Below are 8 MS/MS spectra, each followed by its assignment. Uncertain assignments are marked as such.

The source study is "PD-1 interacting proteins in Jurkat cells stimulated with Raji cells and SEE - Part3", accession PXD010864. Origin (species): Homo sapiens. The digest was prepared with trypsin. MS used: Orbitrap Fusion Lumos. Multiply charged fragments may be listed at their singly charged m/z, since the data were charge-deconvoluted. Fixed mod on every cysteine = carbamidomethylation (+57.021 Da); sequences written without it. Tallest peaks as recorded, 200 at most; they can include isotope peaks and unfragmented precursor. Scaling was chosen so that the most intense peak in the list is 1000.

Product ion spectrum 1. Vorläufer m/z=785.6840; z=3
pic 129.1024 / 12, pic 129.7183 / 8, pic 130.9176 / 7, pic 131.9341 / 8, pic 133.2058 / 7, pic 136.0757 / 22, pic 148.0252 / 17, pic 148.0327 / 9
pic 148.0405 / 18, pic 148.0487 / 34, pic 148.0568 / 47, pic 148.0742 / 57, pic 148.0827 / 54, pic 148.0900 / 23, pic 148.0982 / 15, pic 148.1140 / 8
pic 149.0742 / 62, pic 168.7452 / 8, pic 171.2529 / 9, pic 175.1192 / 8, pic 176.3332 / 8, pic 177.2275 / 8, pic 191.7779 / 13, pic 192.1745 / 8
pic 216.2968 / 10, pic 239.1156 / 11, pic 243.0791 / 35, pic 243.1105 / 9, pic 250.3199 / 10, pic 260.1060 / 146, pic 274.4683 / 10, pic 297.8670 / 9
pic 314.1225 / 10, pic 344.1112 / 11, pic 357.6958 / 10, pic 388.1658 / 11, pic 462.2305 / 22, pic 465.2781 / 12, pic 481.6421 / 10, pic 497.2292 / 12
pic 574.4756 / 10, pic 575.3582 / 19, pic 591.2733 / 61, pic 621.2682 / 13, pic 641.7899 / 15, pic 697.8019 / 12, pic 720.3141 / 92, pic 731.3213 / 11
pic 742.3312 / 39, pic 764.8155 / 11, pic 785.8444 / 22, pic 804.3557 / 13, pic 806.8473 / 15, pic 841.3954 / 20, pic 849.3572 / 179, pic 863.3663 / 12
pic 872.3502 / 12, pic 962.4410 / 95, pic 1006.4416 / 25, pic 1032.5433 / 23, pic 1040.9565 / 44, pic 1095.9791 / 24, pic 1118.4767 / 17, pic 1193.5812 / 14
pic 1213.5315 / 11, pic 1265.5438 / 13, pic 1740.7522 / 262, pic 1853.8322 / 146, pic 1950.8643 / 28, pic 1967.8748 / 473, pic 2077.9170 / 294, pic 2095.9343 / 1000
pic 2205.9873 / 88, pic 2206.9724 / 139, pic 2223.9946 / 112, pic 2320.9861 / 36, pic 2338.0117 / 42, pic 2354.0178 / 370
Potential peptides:
1) MQQNIQELEEQLEEEESAR with a sodium ion in place of a proton (+21.982 Da) (unlocalised), probability 90%
Protein: Myosin-9 (MYH9, P35579)
Taxon: Homo sapiens
Peak annotations: y1 at 175.1192, y4 at 462.2305, y5 at 591.2733, y6 at 720.3141, y7 at 849.3572, y8 at 962.4410, y10^2 at 621.2682, y12^2 at 742.3312, y13^2 at 806.8473, y14 at 1740.7522, y15 at 1853.8322, y16 at 1967.8748, y17 at 2095.9343, y18 at 2223.9946, b2 at 260.1060, b3 at 388.1658, b10 at 1265.5438, y16-17 at 1950.8643, y17-18 at 2077.9170, y18-18 at 2205.9873, y18-17 at 2206.9724, b2-17 at 243.0791, internal-QN at 243.1105

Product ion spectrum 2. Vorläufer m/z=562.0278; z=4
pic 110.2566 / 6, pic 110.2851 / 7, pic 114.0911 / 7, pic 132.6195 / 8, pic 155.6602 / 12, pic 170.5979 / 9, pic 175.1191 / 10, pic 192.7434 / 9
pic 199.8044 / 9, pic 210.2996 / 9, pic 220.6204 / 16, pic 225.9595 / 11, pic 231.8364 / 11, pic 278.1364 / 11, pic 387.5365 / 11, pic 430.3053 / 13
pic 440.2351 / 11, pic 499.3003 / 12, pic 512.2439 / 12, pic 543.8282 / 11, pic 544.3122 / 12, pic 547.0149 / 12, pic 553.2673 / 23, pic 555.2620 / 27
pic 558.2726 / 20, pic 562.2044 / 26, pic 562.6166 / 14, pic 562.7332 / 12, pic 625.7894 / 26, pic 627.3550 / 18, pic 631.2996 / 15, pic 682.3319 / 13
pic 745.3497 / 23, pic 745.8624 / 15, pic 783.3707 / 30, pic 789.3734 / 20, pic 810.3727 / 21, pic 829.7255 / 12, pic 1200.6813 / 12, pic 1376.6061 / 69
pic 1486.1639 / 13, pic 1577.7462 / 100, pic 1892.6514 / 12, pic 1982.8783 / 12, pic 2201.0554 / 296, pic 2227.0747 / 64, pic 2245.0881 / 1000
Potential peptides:
1) TRLQQELDDLLVDLDHQR with a calcium ion in place of two protons (+37.947 Da); the site is not settled, probability 90%
Protein: Myosin-9 (MYH9, P35579)
Taxon: Homo sapiens
Peak annotations: y1 at 175.1191, y3 at 440.2351, y3^2 at 220.6204, y4 at 555.2620, y4^2 at 278.1364, y6 at 783.3707, y10^2 at 631.2996, y11 at 1376.6061, y12^2 at 745.3497, b4 at 499.3003, b5 at 627.3550, b10^2 at 625.7894, b11^2 at 682.3319, b13 at 1577.7462, b13^2 at 789.3734, prec at 2245.0881

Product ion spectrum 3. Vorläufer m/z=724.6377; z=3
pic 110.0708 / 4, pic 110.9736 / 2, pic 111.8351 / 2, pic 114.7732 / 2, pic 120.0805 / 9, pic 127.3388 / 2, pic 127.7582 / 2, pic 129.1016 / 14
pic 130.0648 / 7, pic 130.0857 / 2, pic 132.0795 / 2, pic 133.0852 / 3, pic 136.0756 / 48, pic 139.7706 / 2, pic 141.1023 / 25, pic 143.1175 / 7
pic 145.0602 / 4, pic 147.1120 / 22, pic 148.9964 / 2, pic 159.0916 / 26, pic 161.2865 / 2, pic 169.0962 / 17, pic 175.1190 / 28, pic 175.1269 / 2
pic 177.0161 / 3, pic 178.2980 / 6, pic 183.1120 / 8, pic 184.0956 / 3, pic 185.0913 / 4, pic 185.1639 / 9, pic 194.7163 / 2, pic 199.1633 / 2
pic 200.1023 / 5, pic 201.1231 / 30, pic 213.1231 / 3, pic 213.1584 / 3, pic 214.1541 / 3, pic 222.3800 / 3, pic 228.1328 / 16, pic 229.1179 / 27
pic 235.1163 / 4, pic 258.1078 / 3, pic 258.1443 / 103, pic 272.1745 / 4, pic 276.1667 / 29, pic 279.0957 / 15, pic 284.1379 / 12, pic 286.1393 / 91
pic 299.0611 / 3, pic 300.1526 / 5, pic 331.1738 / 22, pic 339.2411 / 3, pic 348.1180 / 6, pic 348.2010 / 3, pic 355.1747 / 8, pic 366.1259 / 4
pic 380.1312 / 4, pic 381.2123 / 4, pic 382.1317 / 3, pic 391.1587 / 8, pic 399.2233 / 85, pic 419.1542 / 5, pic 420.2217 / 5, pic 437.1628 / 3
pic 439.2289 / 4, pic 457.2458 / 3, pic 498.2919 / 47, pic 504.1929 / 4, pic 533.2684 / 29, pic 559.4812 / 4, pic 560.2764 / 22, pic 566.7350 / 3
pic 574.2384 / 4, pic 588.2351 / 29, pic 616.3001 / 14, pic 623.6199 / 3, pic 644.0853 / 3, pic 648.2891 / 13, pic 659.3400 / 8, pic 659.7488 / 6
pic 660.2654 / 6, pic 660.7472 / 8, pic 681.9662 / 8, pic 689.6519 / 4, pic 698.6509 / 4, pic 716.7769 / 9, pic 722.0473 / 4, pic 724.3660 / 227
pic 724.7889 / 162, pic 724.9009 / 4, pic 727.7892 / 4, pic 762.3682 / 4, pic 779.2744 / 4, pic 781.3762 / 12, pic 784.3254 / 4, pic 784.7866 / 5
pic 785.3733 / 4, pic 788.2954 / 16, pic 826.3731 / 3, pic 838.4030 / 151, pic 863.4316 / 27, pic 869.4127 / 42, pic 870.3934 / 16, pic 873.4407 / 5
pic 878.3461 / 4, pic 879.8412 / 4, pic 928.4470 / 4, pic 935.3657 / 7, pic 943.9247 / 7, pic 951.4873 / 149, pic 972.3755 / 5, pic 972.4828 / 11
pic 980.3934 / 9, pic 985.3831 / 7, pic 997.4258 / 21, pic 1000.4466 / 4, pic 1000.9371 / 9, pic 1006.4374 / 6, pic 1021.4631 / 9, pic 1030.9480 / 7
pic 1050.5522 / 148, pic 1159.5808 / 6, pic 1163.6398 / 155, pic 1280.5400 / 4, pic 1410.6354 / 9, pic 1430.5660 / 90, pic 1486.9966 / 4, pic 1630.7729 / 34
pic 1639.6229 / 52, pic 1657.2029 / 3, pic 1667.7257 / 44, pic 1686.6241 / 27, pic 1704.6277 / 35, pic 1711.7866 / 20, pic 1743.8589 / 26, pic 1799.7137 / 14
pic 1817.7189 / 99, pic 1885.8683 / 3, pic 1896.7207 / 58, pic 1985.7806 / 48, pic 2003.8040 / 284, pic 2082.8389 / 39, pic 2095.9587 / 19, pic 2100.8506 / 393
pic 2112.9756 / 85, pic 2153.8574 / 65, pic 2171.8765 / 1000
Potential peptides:
1) APWIEQEGPEYWDQETR and a calcium ion in place of two protons (+37.947 Da), position not fixed by the fragments, probability 90%
Protein: HLA class I histocompatibility antigen, A alpha chain (HLA-A, P04439)
Taxon: Homo sapiens
Peak annotations: y1 at 175.1190, y2 at 276.1667, y4 at 533.2684, y5 at 648.2891, y7 at 997.4258, y10^2 at 659.7488, y12^2 at 788.2954, y13 at 1704.6277, y14 at 1817.7189, y15 at 2003.8040, y16 at 2100.8506, b2 at 169.0962, b3 at 355.1747, b13 at 1639.6229, b15 at 1896.7207, y7-17 at 980.3934, y13-18 at 1686.6241, y14-18 at 1799.7137, y15-18 at 1985.7806, y16-18 at 2082.8389, a2 at 141.1023, prec at 2171.8765, Imm-Y at 136.0756, Imm-W at 159.0916

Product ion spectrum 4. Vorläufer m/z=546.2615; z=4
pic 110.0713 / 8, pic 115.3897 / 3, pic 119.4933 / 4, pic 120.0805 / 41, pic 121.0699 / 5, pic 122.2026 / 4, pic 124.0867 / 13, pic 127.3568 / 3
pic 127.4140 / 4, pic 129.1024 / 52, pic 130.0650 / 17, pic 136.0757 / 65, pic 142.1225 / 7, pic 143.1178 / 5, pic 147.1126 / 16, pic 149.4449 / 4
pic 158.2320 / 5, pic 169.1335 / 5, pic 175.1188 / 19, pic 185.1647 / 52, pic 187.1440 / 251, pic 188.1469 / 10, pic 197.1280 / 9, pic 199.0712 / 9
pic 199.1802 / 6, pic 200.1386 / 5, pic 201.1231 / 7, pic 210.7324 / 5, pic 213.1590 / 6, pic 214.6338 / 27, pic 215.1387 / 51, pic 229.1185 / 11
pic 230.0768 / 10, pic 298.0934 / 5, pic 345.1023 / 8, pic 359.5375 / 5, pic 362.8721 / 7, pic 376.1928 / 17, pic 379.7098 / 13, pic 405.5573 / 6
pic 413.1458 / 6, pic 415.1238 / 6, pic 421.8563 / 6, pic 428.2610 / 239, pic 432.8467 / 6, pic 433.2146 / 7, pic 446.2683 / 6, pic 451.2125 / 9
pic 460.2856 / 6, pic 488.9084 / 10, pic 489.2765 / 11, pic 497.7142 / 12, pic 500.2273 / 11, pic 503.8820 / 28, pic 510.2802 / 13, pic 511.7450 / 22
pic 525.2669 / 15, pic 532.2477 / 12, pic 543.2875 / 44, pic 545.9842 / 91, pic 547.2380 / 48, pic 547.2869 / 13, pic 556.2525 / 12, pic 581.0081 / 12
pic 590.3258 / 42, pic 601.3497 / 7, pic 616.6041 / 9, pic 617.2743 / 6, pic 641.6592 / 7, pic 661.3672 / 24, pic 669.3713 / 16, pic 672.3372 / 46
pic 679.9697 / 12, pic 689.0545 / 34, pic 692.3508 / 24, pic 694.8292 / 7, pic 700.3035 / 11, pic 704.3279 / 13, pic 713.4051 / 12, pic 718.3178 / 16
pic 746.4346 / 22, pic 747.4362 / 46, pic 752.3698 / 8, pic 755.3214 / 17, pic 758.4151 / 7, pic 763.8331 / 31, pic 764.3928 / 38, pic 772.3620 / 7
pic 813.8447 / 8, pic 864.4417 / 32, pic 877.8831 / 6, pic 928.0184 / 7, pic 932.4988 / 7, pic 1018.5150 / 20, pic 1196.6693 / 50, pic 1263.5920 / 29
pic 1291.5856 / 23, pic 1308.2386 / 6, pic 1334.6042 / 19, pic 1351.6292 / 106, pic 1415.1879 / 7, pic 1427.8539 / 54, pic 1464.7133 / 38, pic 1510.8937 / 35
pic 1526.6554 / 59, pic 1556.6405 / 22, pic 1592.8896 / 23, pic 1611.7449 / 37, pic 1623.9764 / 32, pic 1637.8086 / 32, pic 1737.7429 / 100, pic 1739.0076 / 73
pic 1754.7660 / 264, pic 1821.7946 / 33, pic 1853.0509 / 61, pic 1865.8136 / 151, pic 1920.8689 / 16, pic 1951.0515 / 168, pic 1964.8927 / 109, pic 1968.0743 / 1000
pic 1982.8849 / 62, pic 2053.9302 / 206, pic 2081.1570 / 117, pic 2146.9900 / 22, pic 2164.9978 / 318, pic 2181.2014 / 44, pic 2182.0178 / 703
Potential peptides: unknown

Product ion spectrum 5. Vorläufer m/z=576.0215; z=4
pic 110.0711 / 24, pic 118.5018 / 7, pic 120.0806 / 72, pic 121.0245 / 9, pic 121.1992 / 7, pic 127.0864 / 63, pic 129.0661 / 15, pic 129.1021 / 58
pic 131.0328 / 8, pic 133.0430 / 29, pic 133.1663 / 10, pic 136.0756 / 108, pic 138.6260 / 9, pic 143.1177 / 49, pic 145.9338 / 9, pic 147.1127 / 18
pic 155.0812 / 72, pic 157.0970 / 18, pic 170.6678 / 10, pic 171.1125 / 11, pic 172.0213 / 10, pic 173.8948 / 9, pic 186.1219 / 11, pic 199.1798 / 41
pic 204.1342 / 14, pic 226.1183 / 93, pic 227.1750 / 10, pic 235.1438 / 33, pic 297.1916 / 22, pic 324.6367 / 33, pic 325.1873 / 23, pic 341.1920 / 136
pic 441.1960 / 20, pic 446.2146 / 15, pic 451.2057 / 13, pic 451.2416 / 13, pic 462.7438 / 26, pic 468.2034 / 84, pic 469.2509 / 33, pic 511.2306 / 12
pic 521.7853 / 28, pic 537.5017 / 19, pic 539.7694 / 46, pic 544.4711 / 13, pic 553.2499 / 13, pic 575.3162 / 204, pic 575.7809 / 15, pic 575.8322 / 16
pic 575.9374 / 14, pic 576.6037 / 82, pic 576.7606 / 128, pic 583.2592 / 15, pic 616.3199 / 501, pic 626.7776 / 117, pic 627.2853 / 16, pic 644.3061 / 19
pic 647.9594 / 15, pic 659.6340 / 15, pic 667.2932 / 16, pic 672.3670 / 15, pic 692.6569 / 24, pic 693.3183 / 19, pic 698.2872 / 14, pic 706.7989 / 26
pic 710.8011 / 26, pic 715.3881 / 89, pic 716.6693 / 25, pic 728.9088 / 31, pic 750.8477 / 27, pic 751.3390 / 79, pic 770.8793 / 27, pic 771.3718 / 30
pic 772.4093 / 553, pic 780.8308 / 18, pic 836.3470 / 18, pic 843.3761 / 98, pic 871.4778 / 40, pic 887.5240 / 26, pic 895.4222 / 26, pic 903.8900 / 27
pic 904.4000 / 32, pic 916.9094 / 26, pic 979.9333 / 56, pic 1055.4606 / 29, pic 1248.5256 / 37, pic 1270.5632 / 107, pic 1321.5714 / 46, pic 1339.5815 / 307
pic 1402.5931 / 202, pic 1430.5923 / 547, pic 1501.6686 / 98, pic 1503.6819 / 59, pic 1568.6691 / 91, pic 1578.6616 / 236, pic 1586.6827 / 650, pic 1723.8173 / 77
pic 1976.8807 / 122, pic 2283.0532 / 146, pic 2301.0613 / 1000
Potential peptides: unassigned

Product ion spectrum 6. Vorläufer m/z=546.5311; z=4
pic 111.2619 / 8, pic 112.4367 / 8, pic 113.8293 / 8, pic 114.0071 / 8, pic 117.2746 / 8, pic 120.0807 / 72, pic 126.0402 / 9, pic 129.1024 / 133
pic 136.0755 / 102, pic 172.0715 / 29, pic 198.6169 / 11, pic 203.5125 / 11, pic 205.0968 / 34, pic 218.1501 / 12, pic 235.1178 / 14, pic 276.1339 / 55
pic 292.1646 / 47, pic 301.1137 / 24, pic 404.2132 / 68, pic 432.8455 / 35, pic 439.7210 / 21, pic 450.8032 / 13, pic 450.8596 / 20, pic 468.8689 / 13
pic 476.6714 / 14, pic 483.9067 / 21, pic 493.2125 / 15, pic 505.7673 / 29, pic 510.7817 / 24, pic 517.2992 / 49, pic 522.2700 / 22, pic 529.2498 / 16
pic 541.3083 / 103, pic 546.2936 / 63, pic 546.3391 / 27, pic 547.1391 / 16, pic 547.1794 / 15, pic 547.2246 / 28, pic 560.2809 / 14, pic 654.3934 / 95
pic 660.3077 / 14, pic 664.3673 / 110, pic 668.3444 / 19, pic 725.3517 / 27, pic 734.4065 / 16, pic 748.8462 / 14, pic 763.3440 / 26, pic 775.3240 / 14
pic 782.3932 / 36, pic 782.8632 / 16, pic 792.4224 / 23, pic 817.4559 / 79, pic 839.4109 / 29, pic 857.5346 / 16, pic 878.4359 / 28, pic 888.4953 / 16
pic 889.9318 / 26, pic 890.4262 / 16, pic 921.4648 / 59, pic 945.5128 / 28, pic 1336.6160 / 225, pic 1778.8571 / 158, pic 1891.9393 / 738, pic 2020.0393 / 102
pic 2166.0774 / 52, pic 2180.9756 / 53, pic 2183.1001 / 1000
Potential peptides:
1) YKITDIIGKEEGIGPENLR, carrying a calcium ion in place of two protons (+37.947 Da) at an undetermined site, probability 40%
2) anything else, probability 60%
Peak annotations: y12 at 1336.6160, y13^2 at 725.3517, y13^3 at 483.9067, y15^2 at 839.4109, y16 at 1778.8571, y16^2 at 889.9318, y17 at 1891.9393, y18 at 2020.0393, y18^4 at 505.7673, b2 at 292.1646, b6 at 734.4065, prec at 2183.1001, Imm-Y at 136.0755, y16^2 iso1 at 890.4262

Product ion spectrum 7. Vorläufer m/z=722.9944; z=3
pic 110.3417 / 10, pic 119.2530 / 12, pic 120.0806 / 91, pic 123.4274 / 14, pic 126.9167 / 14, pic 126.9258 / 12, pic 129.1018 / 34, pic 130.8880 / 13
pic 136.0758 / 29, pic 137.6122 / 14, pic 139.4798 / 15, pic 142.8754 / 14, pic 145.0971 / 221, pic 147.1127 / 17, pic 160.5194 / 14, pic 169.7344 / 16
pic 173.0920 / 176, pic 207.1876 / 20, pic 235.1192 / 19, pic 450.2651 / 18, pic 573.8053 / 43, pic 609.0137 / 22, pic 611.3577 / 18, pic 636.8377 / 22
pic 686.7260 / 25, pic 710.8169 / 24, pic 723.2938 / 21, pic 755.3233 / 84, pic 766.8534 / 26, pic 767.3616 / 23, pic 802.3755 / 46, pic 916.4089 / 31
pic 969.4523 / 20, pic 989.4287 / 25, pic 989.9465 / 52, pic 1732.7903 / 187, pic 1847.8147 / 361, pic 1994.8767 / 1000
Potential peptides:
1) TAFDEAIAELDTLNEDSYK with a sodium ion in place of a proton (+21.982 Da); the site is not settled, probability 40%
2) anything else, probability 60%
Peak annotations: y1 at 147.1127, y6 at 755.3233, y8 at 969.4523, y13^2 at 766.8534, y14^2 at 802.3755, y15 at 1732.7903, y16 at 1847.8147, y17 at 1994.8767, b2 at 173.0920, y1-18 at 129.1018, y17-17^2 at 989.4287, a2 at 145.0971, Imm-F at 120.0806, Imm-Y at 136.0758, y13^2 iso1 at 767.3616

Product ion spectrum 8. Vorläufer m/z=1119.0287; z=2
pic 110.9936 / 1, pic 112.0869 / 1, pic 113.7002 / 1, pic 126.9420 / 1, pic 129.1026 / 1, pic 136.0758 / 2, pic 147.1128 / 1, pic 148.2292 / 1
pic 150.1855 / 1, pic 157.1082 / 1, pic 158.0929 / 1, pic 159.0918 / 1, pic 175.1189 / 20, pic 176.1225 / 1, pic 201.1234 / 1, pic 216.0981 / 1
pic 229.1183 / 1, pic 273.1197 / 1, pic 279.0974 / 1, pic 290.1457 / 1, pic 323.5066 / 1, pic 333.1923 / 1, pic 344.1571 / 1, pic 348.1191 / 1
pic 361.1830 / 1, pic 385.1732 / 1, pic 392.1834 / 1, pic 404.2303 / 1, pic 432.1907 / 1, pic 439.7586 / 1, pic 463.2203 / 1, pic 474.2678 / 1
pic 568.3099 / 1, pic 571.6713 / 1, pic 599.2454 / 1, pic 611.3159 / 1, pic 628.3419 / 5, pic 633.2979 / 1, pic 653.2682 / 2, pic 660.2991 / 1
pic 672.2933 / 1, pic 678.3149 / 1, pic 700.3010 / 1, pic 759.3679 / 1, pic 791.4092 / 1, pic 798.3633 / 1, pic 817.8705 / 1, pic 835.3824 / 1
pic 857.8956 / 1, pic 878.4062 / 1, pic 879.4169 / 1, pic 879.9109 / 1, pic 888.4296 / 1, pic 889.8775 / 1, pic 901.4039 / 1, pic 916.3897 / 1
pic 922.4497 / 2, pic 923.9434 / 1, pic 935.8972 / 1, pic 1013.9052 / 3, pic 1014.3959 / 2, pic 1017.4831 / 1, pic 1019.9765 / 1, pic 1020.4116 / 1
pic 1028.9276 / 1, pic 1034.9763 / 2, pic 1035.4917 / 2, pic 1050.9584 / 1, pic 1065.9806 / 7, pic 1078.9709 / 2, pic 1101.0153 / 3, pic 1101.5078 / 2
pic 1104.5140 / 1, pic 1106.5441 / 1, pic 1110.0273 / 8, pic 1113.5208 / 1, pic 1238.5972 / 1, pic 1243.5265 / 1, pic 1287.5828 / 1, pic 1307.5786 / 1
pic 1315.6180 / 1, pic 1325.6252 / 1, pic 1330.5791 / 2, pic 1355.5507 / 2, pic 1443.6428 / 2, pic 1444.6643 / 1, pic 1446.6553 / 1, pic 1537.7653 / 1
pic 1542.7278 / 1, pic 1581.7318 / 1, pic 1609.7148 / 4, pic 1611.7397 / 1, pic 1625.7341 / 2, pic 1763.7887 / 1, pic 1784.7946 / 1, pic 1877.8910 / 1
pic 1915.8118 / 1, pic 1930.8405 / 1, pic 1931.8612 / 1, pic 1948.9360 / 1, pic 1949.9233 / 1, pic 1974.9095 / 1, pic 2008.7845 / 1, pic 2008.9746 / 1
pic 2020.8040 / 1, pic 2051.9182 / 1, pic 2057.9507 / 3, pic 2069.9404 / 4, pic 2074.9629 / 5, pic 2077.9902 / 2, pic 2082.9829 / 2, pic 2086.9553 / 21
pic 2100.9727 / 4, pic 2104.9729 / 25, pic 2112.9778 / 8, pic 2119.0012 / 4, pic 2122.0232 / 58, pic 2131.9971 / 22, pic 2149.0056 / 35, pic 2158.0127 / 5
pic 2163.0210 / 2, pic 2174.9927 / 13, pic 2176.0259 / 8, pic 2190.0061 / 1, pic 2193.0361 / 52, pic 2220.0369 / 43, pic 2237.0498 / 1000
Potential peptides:
1) DLYANTVLSGGTTMYPGIADR plus a sodium ion in place of a proton (+21.982 Da), site not determined, probability 40%
2) anything else, probability 60%
Peak annotations: y1 at 175.1189, y2 at 290.1457, y3 at 361.1830, y4 at 474.2678, y6 at 628.3419, y7 at 791.4092, y8 at 922.4497, y12 at 1238.5972, y13 at 1325.6252, y15 at 1537.7653, b5 at 599.2454, b6 at 700.3010, b11 at 1113.5208, b13 at 1315.6180, b14 at 1446.6553, b15 at 1609.7148, b17 at 1763.7887, y1-18 at 157.1082, y1-17 at 158.0929, y2-17 at 273.1197, y3-17 at 344.1571, y6-17 at 611.3159, y10-18 at 1106.5441, y20-17 at 2082.9829, a6 at 672.2933, a15 at 1581.7318, prec-18^2 at 1110.0273, prec at 2237.0498, Imm-R-17 at 112.0869, Imm-Y at 136.0758, y1 iso1 at 176.1225